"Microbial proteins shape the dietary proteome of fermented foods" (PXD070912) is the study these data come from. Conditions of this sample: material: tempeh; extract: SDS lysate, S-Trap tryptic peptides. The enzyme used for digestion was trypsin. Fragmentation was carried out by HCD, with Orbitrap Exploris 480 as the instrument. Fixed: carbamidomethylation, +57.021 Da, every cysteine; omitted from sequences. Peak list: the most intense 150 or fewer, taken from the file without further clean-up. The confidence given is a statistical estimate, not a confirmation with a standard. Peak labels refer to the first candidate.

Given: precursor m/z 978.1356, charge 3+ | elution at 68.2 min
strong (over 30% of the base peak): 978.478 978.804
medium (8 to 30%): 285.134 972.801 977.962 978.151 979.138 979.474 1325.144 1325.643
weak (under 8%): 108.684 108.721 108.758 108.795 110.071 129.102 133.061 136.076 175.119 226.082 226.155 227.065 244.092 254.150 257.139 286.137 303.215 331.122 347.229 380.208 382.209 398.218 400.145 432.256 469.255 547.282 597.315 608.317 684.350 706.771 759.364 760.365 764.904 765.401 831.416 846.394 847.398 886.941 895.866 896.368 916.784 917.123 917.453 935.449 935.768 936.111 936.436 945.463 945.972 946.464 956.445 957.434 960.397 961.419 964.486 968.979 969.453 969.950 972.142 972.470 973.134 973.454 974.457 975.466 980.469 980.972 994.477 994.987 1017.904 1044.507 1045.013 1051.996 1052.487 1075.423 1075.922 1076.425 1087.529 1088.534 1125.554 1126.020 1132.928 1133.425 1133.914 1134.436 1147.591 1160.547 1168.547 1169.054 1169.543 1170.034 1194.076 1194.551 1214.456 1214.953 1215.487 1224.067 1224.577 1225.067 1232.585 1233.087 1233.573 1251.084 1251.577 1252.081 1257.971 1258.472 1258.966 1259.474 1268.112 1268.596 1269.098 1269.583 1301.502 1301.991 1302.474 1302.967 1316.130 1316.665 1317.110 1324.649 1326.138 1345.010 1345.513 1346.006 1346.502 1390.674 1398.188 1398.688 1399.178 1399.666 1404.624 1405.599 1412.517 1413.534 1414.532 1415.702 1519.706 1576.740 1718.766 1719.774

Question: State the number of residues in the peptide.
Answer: Peptide length = 25 residues.

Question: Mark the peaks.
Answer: 303.215 y2+ +RK; 432.256 y3+ +E; 547.282 y4+ +D; 759.364 y6+ +PD; 846.394 y7+ +S; 974.457 y8+ +Q; 1087.529 y9+ +L; 608.317 y10++ +K; 1415.702 y12+ +AE; 764.904 y13++ +I; 886.941 y15++ +ED; 994.477 y17++ +TN; 1168.547 y20++ +SFN; 1232.585 y21++ +Q; 1268.112 y22++ +A; 1324.649 y23++ +L; 1398.188 y24++ +F; 285.134 b2+ +HF; 398.218 b3+ +L; 469.255 b4+ +A; 597.315 b5+ +Q; 684.350 b6+ +S; 831.416 b7+ +F; 945.463 b8+ +N; 1160.547 b10+ +TN; 1404.624 b12+ +ED; 1251.084 b22++; 129.102 y1-H2O+; 956.445 y8-H2O+; 957.434 y8-NH3+; 935.449 y16-NH3++; 1224.067 y21-NH3++; 1316.130 y23-NH3++; 380.208 b3-H2O+; 257.139 a2+; 972.142 parent-H2O+++; 972.470 parent-NH3+++; 226.082 int(NE-H2O); 244.092 int(NE); 110.071 imm H; 286.137 b2+ M+1; 760.365 y6+ M+1; 765.401 y13++ M+1; 847.398 y7+ M+1; 972.801 parent-NH3+++ M+1; 973.134 parent-NH3+++ M+2; 975.466 y8+ M+1; 994.987 y17++ M+1; 1088.534 y9+ M+1; 1224.577 y21-NH3++ M+1; 1233.087 y21++ M+1; 1251.577 b22++ M+1; 1252.081 b22++ M+2; 1325.144 y23++ M+1; 1325.643 y23++ M+2; 1326.138 y23++ M+3; 1398.688 y24++ M+1; 1399.178 y24++ M+2

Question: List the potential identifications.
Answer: HFLAQSFNTNEDIAEKLQSPDDERK - very strong, 99%

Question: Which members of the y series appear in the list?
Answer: y2, y3, y4, y6, y7, y8, y9, y10, y12, y13, y15, y17, y20, y21, y22, y23 and y24.